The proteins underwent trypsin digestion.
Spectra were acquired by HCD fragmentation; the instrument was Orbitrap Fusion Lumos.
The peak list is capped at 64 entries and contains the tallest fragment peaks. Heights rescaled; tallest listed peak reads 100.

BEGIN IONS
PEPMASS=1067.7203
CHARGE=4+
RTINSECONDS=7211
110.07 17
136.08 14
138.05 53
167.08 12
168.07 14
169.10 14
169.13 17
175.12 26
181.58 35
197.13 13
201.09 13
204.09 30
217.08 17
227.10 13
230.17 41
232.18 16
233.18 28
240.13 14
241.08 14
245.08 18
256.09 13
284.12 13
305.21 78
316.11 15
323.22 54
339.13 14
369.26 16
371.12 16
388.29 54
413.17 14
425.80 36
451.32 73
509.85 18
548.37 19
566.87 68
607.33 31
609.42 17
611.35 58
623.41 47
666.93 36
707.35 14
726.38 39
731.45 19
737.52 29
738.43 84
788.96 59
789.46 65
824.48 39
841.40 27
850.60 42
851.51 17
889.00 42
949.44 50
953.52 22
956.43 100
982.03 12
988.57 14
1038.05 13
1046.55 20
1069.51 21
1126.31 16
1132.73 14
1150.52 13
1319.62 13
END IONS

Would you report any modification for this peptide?
Yes. What should be reported: a TMTpro tag on the N-terminus, a TMTpro tag on K1, phosphorylation on S16, phosphorylation on S20, carbamidomethylation on C28 and a TMTpro tag on K29.

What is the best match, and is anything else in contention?
[TMTpro]-K[TMTpro]LPANISEDAEEGEVS[Phospho]DEDS[Phospho]ADEIDDDC[Carbamidomethyl]K[TMTpro]
Match confidence: 90%

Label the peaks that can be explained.
451.32 → y1
611.35 → y2
726.38 → y3
841.40 → y4
956.43 → y5
1069.51 → y6
737.52 → b1
369.26 → b1++
850.60 → b2
425.80 → b2++
509.85 → b4++
1132.73 → b5
566.87 → b5++
623.41 → b6++
666.93 → b7++
731.45 → b8++
788.96 → b9++
824.48 → b10++
889.00 → b11++
953.52 → b12++
982.03 → b13++
1046.55 → b14++
169.10 → int(PA)
201.09 → int(AE)
217.08 → int(SE)
245.08 → int(ED)
316.11 → int(EDA)
305.21 → cleaved tag
789.46 → b9++ 13C

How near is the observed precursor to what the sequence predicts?
Theoretical m/z = 1067.7259, thus error = -5.3 ppm.